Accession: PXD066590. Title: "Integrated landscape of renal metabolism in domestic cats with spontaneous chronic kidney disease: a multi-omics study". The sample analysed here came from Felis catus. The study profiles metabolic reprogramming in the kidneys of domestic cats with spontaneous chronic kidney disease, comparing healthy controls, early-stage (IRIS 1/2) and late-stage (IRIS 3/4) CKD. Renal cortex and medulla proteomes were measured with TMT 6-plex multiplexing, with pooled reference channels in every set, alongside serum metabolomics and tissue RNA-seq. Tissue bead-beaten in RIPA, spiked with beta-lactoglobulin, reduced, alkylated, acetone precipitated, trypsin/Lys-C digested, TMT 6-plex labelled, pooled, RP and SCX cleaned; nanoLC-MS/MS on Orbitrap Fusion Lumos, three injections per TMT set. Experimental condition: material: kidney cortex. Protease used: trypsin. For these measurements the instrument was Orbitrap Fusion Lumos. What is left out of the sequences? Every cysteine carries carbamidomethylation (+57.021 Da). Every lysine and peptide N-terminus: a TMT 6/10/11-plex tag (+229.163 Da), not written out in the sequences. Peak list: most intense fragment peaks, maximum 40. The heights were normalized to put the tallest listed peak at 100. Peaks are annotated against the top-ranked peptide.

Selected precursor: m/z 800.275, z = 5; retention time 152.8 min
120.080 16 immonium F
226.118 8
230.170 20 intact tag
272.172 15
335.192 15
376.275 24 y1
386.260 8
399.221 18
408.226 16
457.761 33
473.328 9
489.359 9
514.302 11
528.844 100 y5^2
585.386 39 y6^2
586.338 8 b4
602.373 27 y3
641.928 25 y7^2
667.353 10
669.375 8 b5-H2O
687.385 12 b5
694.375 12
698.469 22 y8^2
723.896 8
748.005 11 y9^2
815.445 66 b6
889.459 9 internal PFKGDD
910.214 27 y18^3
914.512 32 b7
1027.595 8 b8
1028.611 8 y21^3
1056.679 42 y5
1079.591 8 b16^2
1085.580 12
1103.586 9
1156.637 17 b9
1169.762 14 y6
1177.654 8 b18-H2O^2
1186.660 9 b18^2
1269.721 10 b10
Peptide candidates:
- VAEGTQVLELPFKGDDITMVLILPKPEK - 99%
Molecular formula: C173[13C]16H314N36[15N]4O50S
Backbone bonds with an ion: 16 of 27
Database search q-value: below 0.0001
Observed mass: 3996.339 Da
Order not fixed by the main ion series: V1-G4, P11-D16, I17-T18, P24-K25, P26-E27